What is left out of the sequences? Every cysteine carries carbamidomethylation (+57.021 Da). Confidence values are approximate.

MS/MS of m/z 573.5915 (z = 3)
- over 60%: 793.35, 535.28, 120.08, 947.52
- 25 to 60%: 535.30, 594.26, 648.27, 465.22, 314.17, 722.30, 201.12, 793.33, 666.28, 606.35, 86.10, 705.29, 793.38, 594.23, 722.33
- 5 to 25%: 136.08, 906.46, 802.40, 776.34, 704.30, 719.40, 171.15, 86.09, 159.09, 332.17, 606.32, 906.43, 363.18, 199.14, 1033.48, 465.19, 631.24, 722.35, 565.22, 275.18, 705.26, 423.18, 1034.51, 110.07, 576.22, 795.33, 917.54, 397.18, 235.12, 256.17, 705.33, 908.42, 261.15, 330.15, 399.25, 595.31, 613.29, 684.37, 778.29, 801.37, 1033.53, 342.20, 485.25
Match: TSDFNTFLAQEGCTK (99%)
Elemental formula: C73H111N19O27S | Calculated monoisotopic mass: 1717.7618 Da | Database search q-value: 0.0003 | Measured neutral mass: 1717.753 Da
Matched peaks:
465.22 → y4
594.26 → y5 +E
722.30 → y6 +Q
793.35 → y7 +A
397.18 → y7++
906.43 → y8 +L
565.22 → b5
666.28 → b6 +T
704.30 → y6-H2O
705.29 → y6-NH3
648.27 → b6-H2O
795.33 → b7-H2O
908.42 → b8-H2O
86.10 → L/I immonium
120.08 → F immonium

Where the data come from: The sample under study is from Homo sapiens. Experimental condition: material: induced pluripotent stem cells; strain: 32R1-P32. Proteolysis was carried out with trypsin. Instrument used: TripleTOF 5600.